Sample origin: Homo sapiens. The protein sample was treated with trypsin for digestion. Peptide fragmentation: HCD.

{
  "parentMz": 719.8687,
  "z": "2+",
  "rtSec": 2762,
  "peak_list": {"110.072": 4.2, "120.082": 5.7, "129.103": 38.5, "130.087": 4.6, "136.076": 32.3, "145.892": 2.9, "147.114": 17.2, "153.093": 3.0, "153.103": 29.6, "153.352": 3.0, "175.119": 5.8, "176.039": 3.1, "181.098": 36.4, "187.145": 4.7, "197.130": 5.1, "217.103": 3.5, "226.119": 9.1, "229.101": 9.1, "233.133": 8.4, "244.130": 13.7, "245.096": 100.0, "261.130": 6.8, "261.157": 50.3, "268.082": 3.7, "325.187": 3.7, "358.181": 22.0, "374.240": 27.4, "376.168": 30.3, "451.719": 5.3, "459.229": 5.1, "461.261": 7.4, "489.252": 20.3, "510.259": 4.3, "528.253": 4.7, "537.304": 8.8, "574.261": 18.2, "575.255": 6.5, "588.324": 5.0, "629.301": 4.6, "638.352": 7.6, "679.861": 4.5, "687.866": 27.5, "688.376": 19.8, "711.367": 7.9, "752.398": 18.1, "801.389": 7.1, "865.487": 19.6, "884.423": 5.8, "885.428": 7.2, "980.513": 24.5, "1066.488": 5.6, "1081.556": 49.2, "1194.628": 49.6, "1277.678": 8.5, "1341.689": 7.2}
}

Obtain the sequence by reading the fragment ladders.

Charge 2+ and m/z 719.8687 put the neutral mass of the precursor at 1437.723 Da.

The y ions, taken from the C-terminus, build up from water plus a proton (19.018):
y1 147.114: +128.096 = K
y2 261.157: +114.043 = N
y3 374.240: +113.083 = L/I
y4 537.304: +163.064 = Y
y5 638.352: +101.048 = T
y6 752.398: +114.046 = N
y7 865.487: +113.089 = L/I
y8 980.513: +115.026 = D
y9 1081.556: +101.043 = T
y10 1194.628: +113.072 = L/I
Beyond the last y ion, up to the whole peptide (MH+): 244.10 = a gap that may be F + P, or M(+15.99) + P (this step gives no order)

b ions: N-terminus first, starting mass one proton (1.007):
b2 245.096: +244.089 = a gap that may be D + E, or M(+15.99) + P (this step gives no order)
b3 358.181: +113.085 = L/I
b4 459.229: +101.048 = T
b5 574.261: +115.032 = D
b7 801.389: +227.128 = a gap that may be A + R, or L/I + N, or Q + V (this step gives no order)

That gives [244.089]LTDLNTYLNK; these steps do not settle the rest. Read L as L or I.

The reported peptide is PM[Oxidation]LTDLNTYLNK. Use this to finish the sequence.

The gap of 244.089 is PM[Oxidation], calculated 244.088.
Whole peptide: calculated 1437.717 Da, measured 1437.723.

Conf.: 99%
Peak annotations:
y1-H2O 129.10
y1-NH3 130.09
immonium Y 136.08
y1 147.11
b2-CH4SO 181.10
a2 217.10
int M[Oxidation]L-CO 233.13
y2-NH3 244.13
b2 245.10
int M[Oxidation]L 261.13
y2 261.16
b3 358.18
y3 374.24
b4 459.23
b5-CH4SO 510.26
y4 537.30
b5 574.26
y5 638.35
p-CH4SO(2+) 687.87
y6 752.40
b7 801.39
y7 865.49
b8-H2O 884.42
y8 980.51
y9 1081.56
y10 1194.63
y11-CH4SO 1277.68
y11 1341.69